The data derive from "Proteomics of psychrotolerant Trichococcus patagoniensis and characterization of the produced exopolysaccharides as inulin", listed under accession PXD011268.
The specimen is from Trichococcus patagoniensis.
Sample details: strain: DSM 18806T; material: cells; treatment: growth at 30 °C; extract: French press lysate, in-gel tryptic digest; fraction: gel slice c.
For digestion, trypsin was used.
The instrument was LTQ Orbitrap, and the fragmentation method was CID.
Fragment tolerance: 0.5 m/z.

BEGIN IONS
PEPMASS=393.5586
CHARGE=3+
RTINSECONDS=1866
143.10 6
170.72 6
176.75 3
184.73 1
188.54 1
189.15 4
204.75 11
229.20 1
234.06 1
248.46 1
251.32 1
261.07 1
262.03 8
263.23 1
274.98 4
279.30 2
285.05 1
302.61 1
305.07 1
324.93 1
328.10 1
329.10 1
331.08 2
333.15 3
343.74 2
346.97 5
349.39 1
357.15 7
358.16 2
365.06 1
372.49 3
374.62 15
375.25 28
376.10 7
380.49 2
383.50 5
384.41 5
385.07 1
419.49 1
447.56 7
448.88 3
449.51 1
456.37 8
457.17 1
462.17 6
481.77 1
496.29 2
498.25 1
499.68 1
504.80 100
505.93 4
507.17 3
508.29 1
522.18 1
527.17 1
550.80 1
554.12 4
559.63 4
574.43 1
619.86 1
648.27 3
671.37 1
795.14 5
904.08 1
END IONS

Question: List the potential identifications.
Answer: AVNVFPFEKK
Conf.: 0.99

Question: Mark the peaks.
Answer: {"y(8)^2": 504.80, "y(7)^2": 447.56, "y(6)": 795.14, "y(2)": 274.98, "y(9)^2": 554.12, "y(5)": 648.27}

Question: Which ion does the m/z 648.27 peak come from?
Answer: Ion: y(5). m/z: 648.27. Corresponds to the last 5 residues (PFEKK), charge 1+.

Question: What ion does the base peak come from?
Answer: That peak, m/z 504.80, is y(8)^2: the last 8 residues (NVFPFEKK), charge 2+.

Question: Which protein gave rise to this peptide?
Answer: SEC-C motif-containing protein (C8U37_10282, A0A2T5IQ90), residues 213 to 222.

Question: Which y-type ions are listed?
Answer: y2, y5, y6, y7, y8 and y9.